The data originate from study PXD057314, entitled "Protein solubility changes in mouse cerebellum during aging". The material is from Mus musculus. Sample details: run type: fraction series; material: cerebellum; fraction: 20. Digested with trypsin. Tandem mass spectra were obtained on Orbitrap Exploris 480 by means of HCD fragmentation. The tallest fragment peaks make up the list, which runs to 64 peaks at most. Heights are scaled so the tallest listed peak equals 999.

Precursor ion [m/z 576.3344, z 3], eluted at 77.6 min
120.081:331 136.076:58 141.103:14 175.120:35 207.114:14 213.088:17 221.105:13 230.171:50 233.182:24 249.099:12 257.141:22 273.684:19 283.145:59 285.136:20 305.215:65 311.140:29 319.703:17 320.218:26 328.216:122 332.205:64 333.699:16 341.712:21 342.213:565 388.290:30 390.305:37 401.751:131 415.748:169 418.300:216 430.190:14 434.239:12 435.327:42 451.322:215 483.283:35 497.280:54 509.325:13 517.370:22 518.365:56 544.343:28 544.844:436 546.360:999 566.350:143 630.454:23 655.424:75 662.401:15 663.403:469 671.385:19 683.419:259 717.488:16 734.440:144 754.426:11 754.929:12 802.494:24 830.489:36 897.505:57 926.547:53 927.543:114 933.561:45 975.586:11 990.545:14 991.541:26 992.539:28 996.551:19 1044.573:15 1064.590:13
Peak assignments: 120.081 = imm F | 136.076 = imm Y | 213.088 = PD internal | 257.141 = HF-CO internal | 283.145 = FY-CO internal | 285.136 = HF internal | 305.215 = intact tag | 311.140 = FY internal | 332.205 = y(3)^2+ | 333.699 = b(3)-NH3^2+ | 342.213 = b(3)^2+ | 390.305 = a(1) | 415.748 = b(4)^2+ | 418.300 = b(1) | 451.322 = y(1) | 497.280 = b(5)^2+ | 518.365 = a(2) | 546.360 = b(2) | 566.350 = y(2) | 655.424 = a(3) | 663.403 = y(3) | 683.419 = b(3) | 734.440 = y(4) | 802.494 = a(4) | 830.489 = b(4) | 897.505 = y(5) | 1044.573 = y(6) | 1064.590 = b(6)
Plausible peptides:
  (tmtpro)-LQHFYAPDK(tmtpro) (0.99)
Modified residues: a TMTpro tag on the N-terminus and a TMTpro tag on K9
Molecular formula: C69[13C]14H125N15[15N]4O20
Mass error: +6.6 ppm
Intensity explained: 73%
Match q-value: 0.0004
Protein match: Rho guanine nucleotide exchange factor 10 (Arhgef10, Q8C033)
Location: 991-999
Neutral mass: 1725.981 Da
Order not shown by the fragments: none